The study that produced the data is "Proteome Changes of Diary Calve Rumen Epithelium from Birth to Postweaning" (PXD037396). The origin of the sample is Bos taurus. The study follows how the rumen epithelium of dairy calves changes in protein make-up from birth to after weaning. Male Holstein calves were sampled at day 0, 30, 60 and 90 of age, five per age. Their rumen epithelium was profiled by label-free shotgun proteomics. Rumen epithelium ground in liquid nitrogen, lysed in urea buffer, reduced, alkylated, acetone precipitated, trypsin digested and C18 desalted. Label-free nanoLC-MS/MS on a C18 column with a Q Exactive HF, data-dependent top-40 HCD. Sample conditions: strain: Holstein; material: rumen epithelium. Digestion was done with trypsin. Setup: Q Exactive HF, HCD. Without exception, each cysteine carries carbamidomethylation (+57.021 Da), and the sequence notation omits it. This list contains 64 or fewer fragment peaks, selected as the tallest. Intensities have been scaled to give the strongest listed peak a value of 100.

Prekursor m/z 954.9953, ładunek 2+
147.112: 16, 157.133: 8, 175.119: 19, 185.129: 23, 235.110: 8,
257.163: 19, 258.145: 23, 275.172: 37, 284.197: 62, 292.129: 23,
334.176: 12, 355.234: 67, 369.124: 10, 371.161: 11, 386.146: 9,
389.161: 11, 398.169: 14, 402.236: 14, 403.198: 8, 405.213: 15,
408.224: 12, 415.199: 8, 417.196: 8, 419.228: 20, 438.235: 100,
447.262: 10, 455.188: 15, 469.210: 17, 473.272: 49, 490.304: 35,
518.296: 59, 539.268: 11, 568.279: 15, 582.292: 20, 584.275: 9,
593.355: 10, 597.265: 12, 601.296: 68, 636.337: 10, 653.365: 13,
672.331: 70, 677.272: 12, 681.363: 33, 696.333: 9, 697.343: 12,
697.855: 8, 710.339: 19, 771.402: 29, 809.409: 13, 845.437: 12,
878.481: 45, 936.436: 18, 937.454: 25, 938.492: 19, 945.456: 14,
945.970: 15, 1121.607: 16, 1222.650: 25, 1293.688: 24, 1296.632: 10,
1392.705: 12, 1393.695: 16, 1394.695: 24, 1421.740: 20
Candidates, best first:
* TDTAVQATGSVPSTPIAHR, probability 0.90
Modified residues: none
Theoretical neutral mass: 1907.9701 Da
Error: +3.1 ppm
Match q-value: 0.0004
Measured neutral mass: 1907.976 Da
Residues the ladder does not order: T1-A4, G9-V11, P12-T14, P15-H18
Peak labels:
878.481,y8
1222.650,y12
1293.688,y13
1421.740,y14
175.119,y1
1121.607,y11
945.970,parent-H2O 2+
389.161,b4
371.161,b4-H2O
593.355,y5